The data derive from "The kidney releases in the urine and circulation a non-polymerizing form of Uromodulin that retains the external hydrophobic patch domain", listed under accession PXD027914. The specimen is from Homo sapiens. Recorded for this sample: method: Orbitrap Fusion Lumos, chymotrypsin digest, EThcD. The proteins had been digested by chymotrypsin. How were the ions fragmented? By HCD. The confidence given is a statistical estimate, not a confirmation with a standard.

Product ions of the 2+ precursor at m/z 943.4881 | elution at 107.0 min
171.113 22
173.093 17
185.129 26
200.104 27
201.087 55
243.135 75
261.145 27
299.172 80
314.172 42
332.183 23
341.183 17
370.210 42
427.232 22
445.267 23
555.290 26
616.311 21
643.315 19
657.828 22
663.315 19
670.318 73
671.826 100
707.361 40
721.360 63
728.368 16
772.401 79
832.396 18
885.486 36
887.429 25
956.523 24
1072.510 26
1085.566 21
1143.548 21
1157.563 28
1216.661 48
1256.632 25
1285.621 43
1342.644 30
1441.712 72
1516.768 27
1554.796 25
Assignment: VAQAGGADPDKFQGVIAEL
Est. probability: 99%
Modified residues: none
Chemical formula: C83H132N22O28
Calculated monoisotopic mass: 1884.9581 Da
Precursor error: +1.9 ppm
Intensity explained: 77%
Bond coverage: 12 of 18
From protein: Collagen alpha-1(XVIII) chain (COL18A1, P39060)
Organism: Homo sapiens
Stretches of unproven order: V1-A2, G6-A7, P9-F12, E18-L19
Fragment matches:
171.113 22 b2
173.093 17 internal-AE-CO
185.129 26 internal-IA
200.104 27 internal-AQ
201.087 55 internal-AE
243.135 75 y2-H2O
261.145 27 y2
299.172 80 b3
314.172 42 y3-H2O
332.183 23 y3
341.183 17 internal-PDK
370.210 42 b4
427.232 22 b5
445.267 23 y4
555.290 26 b7
616.311 21 internal-PDKFQ
643.315 19 b13²⁺
657.828 22 y12-NH3²⁺
663.315 19 b14-NH3²⁺
670.318 73 b8
671.826 100 b14²⁺
707.361 40 n/a
721.360 63 b15²⁺
728.368 16 n/a
772.401 79 n/a
832.396 18 n/a
885.486 36 n/a
887.429 25 n/a
956.523 24 n/a
1072.510 26 n/a
1085.566 21 n/a
1143.548 21 n/a
1157.563 28 b12
1216.661 48 y11
1256.632 25 n/a
1285.621 43 b13
1342.644 30 b14
1441.712 72 b15
1516.768 27 y15
1554.796 25 b16